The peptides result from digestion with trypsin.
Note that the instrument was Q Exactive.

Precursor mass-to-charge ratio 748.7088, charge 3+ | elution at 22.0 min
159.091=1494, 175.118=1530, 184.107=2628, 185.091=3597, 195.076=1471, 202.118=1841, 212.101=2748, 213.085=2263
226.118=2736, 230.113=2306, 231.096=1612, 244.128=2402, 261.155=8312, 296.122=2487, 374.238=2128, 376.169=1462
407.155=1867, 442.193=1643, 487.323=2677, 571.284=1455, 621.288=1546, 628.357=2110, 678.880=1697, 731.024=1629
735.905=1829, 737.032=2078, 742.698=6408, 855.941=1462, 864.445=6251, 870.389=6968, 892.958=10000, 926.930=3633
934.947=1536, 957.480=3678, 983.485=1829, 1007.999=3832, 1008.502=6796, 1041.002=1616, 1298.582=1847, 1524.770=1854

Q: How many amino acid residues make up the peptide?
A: Residues: 20.

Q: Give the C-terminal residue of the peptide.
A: That is lysine (K).

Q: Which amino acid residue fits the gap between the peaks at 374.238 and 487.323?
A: A difference of 113.085 is observed; it matches leucine or isoleucine (L/I), residue mass 113.084.

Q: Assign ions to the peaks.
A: [(261.155, "y2"), (374.238, "y3"), (487.323, "y4"), (628.357, "y11 2+"), (678.880, "y12 2+"), (735.905, "y13 2+"), (864.445, "y15 2+"), (892.958, "y16 2+"), (957.480, "y17 2+"), (1007.999, "y18 2+"), (230.113, "b2"), (244.128, "y2-NH3"), (855.941, "y15-NH3 2+"), (212.101, "b2-H2O"), (213.085, "b2-NH3"), (442.193, "b4-H2O"), (870.389, "b16-H2O 2+"), (926.930, "b17-H2O 2+"), (983.485, "b18-H2O 2+"), (202.118, "a2"), (742.698, "precursor-H2O 3+"), (231.096, "int. TE"), (1008.502, "y18 2+ isotope")]

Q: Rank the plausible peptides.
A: QTTEGPC(+57.02)NTPRPGVFDLINK [near certain]

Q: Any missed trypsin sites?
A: None.

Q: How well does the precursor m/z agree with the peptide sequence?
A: theoretical_mz=748.7074; error=+1.8 ppm.